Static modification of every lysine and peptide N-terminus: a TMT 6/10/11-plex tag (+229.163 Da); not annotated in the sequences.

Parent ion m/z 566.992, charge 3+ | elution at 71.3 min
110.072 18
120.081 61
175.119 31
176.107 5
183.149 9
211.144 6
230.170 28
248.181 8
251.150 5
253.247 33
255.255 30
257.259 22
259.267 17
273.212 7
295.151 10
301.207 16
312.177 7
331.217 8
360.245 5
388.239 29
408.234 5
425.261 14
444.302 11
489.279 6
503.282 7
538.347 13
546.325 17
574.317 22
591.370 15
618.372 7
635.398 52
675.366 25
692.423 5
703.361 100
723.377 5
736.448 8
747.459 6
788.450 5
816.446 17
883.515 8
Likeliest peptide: ASWEIFTPLLHR
Reliability: 0.99
Modifications: only the fixed ones
Molecular formula: C78[13C]4H124N19[15N]O19
Explained intensity: 75%
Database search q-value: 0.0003
From protein: Glucose-6-phosphate 1-dehydrogenase (KIW84_012160, A0A9D5BGY4)
Protein positions: 464-475
Species: Pisum sativum
Neutral mass: 1697.954 Da
Peak labels:
110.072 18 imm(H)
120.081 61 imm(F)
175.119 31 y1
176.107 5 ?
183.149 9 int PL-CO
211.144 6 int PL
230.170 28 cleaved tag
248.181 8 ?
251.150 5 int LH
253.247 33 ?
255.255 30 ?
257.259 22 ?
259.267 17 ?
273.212 7 a1
295.151 10 y2-NH3
301.207 16 b1
312.177 7 y2
331.217 8 ?
360.245 5 a2
388.239 29 b2
408.234 5 y3-NH3
425.261 14 y3
444.302 11 ?
489.279 6 ?
503.282 7 ?
538.347 13 y4
546.325 17 a3
574.317 22 b3
591.370 15 ?
618.372 7 y5-NH3
635.398 52 y5
675.366 25 a4
692.423 5 ?
703.361 100 b4
723.377 5 ?
736.448 8 y6
747.459 6 ?
788.450 5 a5
816.446 17 b5
883.515 8 y7

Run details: The material is from Lathyrus oleraceus subsp. oleraceus. Proteolysis was carried out with trypsin. Spectrometer: Q Exactive.